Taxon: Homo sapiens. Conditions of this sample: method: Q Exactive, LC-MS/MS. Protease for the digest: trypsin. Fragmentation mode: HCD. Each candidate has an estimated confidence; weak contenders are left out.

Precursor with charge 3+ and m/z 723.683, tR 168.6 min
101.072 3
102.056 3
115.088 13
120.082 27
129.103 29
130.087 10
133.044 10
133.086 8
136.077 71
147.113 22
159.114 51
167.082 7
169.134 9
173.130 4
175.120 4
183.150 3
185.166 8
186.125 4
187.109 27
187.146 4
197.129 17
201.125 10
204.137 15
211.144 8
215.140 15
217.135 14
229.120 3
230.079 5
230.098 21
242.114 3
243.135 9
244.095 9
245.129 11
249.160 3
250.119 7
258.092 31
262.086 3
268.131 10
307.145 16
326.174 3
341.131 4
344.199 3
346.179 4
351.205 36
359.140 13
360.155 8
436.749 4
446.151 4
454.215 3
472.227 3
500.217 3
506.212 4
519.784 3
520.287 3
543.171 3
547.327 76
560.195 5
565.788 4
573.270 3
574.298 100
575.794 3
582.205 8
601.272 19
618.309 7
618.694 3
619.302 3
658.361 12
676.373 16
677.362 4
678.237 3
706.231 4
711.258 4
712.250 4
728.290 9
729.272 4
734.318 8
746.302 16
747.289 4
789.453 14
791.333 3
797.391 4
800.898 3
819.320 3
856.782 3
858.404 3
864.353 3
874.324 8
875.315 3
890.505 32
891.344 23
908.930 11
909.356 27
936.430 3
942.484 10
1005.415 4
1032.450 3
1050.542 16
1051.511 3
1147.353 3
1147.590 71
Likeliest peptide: SVSDQDNYIPC[+57.0215]TLEPVFGK, probability 0.99
Elemental formula: C95H145N23O33S; Monoisotopic mass: 2168.0096 Da; Backbone bonds with an ion: 12 of 18; From protein: Dysferlin (DYSF, O75923); Taxon: Homo sapiens; Order not shown by the fragments: S1-V2, S3-N7, P15-V16
Fragment ions: 147.113 = y1, 204.137 = y2, 351.205 = y3, 547.327 = y5, 676.373 = y6, 789.453 = y7, 890.505 = y8, 1050.542 = y9, 1147.590 = y10, 574.298 = y10++, 187.109 = b2, 746.302 = b7, 909.356 = b8, 129.103 = y1-H2O, 130.087 = y1-NH3, 186.125 = y2-H2O, 658.361 = y6-H2O, 436.749 = y8-H2O++, 565.788 = y10-NH3++, 728.290 = b7-H2O, 729.272 = b7-NH3, 891.344 = b8-H2O, 1005.415 = b9-NH3, 159.114 = a2, 169.134 = int. PV-CO, 183.150 = int. IP-CO, 187.146 = int. TL-CO, 197.129 = int. PV, 211.144 = int. IP, 215.140 = int. TL, 230.079 = int. DN, 230.098 = int. PC[+57.0215]-CO, 243.135 = int. LE, 244.095 = int. DQ, 258.092 = int. PC[+57.0215], 262.086 = int. C[+57.0215]T, 326.174 = int. EPV, 341.131 = int. PC[+57.0215]T-H2O, 344.199 = int. PVF, 359.140 = int. PC[+57.0215]T, 472.227 = int. IPC[+57.0215]T, 601.272 = int. PC[+57.0215]TLE, 101.072 = immonium Q, 102.056 = immonium E, 120.082 = immonium F, 133.044 = immonium C(cam), 136.077 = immonium Y